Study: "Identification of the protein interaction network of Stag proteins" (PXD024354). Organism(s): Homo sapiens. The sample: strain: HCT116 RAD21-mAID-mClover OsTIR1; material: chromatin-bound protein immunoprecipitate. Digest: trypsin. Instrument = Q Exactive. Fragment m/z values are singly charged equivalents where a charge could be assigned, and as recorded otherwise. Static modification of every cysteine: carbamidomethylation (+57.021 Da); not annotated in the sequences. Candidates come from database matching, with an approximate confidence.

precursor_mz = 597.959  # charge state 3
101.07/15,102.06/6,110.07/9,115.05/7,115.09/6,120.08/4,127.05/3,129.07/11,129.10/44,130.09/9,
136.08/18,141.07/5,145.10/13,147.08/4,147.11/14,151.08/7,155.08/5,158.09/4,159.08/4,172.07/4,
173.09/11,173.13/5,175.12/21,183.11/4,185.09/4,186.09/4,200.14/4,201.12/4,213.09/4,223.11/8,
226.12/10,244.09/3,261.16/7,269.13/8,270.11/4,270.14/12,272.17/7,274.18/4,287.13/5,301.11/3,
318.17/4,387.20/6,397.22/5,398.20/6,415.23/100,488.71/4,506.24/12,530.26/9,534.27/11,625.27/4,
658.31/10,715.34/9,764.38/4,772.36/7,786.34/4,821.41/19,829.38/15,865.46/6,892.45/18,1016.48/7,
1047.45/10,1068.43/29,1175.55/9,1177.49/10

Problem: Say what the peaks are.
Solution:
- 101.07: int GA-CO
- 115.05: int GG
- 129.07: int GA
- 129.10: y1-H2O
- 130.09: y1-NH3
- 136.08: Y immonium
- 147.11: y1
- 155.08: int PG
- 172.07: int GN
- 173.13: int LS-CO
- 183.11: int LS-H2O
- 185.09: int DP-CO
- 186.09: int GGA
- 201.12: int LS
- 213.09: int DP
- 244.09: int GAD
- 261.16: y2
- 269.13: int PGN
- 270.11: int DPG
- 301.11: int GGAD
- 318.17: y3
- 397.22: y4-H2O
- 398.20: y4-NH3
- 415.23: y4
- 530.26: y5
- 658.31: y7
- 715.34: y8
- 764.38: b8
- 772.36: y9
- 821.41: b9
- 829.38: y10
- 892.45: b10

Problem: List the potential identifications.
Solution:
1) KSYLSGGAGAAGGGGADPGNK [confident, 99%]

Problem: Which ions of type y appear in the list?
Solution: y1, y2, y3, y4, y5, y7, y8, y9 and y10.

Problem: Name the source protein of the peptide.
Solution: Transcriptional repressor protein YY1 (YY1, P25490), residues 183 to 203.